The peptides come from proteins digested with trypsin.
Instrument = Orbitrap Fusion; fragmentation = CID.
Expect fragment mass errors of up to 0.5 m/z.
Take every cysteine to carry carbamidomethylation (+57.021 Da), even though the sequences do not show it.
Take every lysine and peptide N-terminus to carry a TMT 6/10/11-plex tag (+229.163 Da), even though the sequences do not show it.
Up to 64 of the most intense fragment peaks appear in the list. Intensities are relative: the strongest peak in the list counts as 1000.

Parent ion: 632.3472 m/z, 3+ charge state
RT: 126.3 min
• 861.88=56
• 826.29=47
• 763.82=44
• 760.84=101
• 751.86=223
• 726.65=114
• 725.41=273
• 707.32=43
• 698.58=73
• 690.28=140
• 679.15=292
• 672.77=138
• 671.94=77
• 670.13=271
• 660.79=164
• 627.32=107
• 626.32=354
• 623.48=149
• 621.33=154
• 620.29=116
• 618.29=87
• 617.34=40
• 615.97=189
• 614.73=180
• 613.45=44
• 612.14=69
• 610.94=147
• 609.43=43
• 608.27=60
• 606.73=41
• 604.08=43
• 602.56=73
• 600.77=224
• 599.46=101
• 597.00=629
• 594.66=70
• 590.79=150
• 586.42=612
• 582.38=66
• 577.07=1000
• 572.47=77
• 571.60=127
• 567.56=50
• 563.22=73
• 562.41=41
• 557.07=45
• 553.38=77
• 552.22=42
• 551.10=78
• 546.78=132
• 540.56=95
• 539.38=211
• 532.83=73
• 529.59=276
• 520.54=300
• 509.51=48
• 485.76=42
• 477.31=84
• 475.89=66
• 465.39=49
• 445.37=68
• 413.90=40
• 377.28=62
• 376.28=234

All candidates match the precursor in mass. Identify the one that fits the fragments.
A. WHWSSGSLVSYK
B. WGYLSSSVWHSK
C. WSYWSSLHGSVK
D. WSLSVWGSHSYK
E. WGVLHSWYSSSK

Pick A, WHWSSGSLVSYK. Match counts for b and y ions: 12 for A, 3 for B, 3 for C, 8 for D and 3 for E.

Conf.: 98%
Explained peaks:
376.28,y1
377.28,y1 13C
485.76,b6 2+
520.54,b7-H2O 2+
529.59,b7 2+
539.38,y2
540.56,y2 13C
553.38,b2
577.07,b8-H2O 2+
626.32,y3
627.32,y3 13C
671.94,y10 2+
679.15,b10 2+
725.41,y4
760.84,b11 2+
826.29,b4